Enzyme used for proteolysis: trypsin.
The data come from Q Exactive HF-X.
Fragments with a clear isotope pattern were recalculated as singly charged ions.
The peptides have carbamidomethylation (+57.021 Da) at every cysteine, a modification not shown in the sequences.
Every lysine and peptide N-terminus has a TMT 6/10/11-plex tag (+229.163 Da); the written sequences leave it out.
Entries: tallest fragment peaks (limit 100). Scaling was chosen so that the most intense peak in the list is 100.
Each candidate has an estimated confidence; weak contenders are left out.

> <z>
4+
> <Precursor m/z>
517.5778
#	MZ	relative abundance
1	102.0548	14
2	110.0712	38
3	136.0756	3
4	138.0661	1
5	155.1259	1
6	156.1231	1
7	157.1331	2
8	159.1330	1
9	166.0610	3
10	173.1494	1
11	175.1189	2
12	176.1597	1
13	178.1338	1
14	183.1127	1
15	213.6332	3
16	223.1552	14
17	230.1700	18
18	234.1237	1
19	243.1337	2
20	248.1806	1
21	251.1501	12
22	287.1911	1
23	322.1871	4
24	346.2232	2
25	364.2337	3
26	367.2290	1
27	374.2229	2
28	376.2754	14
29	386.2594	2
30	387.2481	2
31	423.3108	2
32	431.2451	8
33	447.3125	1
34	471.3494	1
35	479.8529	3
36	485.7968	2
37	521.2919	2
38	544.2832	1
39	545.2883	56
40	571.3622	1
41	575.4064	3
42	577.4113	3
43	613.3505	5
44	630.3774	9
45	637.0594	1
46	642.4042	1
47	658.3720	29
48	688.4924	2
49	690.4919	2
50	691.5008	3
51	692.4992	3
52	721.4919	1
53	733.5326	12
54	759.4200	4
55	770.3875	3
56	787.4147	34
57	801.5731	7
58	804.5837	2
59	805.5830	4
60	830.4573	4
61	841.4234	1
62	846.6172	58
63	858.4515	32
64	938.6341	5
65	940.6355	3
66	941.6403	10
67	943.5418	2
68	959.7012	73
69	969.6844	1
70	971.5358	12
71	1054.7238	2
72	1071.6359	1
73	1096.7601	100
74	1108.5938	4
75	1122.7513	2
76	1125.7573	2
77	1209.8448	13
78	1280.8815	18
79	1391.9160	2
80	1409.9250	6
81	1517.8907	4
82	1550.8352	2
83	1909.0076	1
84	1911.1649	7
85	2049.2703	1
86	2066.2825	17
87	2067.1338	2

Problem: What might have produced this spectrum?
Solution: GSGNLEAIHIIKK (0.99)

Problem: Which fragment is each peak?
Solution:
mz,ion
1096.7601,y(5)
959.7012,y(4)
846.6172,y(3)
545.2883,b(4)
110.0712,Imm-H
787.4147,b(6)
858.4515,b(7)
658.3720,b(5)
230.1700,whole tag
1280.8815,y(7)
102.0548,Imm-E
376.2754,y(1)
223.1552,int IH-CO
1209.8448,y(6)
251.1501,int IH
733.5326,y(2)
971.5358,b(8)
630.3774,a(5)
431.2451,b(3)
1409.9250,y(8)
759.4200,a(6)
322.1871,int AIH
830.4573,a(7)
1108.5938,b(9)
770.3875,b(6)-NH3
364.2337,int IHI
243.1337,int LE
943.5418,a(8)
1391.9160,y(8)-H2O
374.2229,b(2)
287.1911,b(1)
721.4919,int HIIK
841.4234,b(7)-NH3
471.3494,int IK

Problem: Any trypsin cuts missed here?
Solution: The sequence shows 1: after K12.

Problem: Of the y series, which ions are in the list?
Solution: y1, y2, y3, y4, y5, y6, y7 and y8.